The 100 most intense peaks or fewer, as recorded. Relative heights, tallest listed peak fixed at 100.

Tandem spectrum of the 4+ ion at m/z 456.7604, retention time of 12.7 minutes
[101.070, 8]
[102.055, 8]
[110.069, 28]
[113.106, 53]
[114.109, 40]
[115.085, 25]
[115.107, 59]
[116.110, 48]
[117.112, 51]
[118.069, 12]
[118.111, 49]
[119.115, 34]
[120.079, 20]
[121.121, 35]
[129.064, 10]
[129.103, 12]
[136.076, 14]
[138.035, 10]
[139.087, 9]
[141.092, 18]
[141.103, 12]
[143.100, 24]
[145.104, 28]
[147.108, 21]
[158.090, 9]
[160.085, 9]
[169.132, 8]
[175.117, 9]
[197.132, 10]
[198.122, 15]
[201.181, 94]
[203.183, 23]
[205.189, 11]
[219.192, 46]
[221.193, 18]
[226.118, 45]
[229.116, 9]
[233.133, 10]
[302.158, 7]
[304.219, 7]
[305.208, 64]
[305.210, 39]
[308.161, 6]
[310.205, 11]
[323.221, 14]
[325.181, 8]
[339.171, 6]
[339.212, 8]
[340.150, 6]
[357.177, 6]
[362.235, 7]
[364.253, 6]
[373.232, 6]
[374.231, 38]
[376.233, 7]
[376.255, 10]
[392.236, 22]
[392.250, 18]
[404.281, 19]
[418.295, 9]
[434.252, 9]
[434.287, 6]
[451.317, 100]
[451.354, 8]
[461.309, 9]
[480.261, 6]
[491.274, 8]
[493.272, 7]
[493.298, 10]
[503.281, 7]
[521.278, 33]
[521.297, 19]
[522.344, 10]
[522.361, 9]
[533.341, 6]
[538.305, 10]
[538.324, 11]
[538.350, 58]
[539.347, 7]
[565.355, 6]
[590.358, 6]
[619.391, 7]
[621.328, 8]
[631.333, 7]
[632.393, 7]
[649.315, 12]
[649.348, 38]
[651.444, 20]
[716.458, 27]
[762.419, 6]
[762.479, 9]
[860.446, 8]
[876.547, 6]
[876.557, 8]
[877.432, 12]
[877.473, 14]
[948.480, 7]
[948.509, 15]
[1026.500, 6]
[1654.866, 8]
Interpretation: [iTRAQ8plex]-SEQIDAPQLSK[iTRAQ8plex] [very high]
Modified residues: an iTRAQ 8-plex tag on the N-terminus and an iTRAQ 8-plex tag on K11 | Molecular formula: C65[13C]14H134N20[15N]2O26 | Bonds covered: 9 of 10 | Observed mass: 1823.012 Da
Peaks accounted for: 102.055 = imm E; 113.106 = reporter; 114.109 = reporter; 115.107 = reporter; 116.110 = reporter; 117.112 = reporter; 118.111 = reporter; 119.115 = reporter; 121.121 = reporter; 357.177 = QID internal; 364.253 = a1; 392.250 = b1; 434.287 = y1-NH3; 451.317 = y1; 493.298 = a2; 503.281 = b2-H2O; 521.297 = b2; 538.350 = y2; 631.333 = b3-H2O; 649.348 = b3; 651.444 = y3; 762.419 = b4; 762.479 = y4-NH3; 860.446 = b5-NH3; 876.547 = y5; 877.473 = b5; 948.480 = b6

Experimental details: Species of origin: Arachis hypogaea. Recorded for this sample: run type: fraction series; material: shell; extract: high-pH reversed-phase peptide fraction; itraq channels: mixed treatment conditions. For digestion, trypsin was used. The measurements were made on TripleTOF 5600.